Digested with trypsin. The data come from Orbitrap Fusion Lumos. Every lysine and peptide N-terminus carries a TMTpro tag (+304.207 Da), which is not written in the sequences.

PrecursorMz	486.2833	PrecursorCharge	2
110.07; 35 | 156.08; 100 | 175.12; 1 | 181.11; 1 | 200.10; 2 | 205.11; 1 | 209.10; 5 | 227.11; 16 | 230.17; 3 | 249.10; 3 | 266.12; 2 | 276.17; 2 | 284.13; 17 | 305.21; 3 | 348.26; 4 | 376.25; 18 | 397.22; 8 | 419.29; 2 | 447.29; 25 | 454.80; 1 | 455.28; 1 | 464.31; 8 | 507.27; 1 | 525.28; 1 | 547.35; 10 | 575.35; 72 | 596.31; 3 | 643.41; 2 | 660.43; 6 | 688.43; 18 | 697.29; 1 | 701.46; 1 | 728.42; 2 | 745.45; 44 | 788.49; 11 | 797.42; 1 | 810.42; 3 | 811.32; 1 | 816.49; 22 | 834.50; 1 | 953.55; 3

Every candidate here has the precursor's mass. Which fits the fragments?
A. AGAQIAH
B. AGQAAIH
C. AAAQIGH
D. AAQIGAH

Option D.

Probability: 99%
Ion assignments: 156.08: y_1; 575.35: b_3; 745.45: b_5; 110.07: imm. H; 447.29: b_2; 816.49: b_6; 376.25: b_1; 688.43: b_4; 284.13: y_3; 227.11: y_2; 788.49: a_6; 547.35: a_3; 397.22: y_4; 660.43: a_4; 209.10: y_2-H2O; 348.26: a_1; 305.21: tag ion; 596.31: y_6; 266.12: y_3-H2O; 419.29: a_2; 200.10: internal AQ; 728.42: b_5-NH3; 525.28: y_5